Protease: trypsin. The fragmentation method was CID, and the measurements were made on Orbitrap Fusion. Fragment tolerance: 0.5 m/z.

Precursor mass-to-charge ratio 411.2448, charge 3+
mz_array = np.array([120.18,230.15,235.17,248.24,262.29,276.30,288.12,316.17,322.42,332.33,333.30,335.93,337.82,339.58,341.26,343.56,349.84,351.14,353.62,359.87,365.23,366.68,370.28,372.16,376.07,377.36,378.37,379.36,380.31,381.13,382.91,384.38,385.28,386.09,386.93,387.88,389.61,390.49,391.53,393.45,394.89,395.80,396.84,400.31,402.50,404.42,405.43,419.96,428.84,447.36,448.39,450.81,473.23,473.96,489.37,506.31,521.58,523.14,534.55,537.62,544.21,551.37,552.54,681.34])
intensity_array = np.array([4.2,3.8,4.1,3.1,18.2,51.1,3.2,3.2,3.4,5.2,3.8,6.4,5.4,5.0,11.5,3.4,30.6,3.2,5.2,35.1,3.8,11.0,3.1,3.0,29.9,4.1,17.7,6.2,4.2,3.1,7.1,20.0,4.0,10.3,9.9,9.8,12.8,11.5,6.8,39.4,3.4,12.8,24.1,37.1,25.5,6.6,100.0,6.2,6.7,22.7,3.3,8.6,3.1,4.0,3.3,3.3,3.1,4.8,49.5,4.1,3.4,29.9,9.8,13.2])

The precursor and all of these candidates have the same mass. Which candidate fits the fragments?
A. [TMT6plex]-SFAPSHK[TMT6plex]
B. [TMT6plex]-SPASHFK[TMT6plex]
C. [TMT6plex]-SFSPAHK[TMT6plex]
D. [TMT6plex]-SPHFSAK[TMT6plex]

Option: D; peptide: [TMT6plex]-SPHFSAK[TMT6plex]. The counts of b and y ions that match are 3 for A, 4 for B, 6 for C and 10 for D.

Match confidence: highly likely
Ions assigned: y1 = 376.07; y2 = 447.36; y3 = 534.55; y4 = 681.34; y4^2 = 341.26; b3 = 551.37; b3^2 = 276.30; b4^2 = 349.84; b5^2 = 393.45; b5-18^2 = 384.38; precursor-18^3 = 405.43; immonium F = 120.18; y2 isotope = 448.39; b3 isotope = 552.54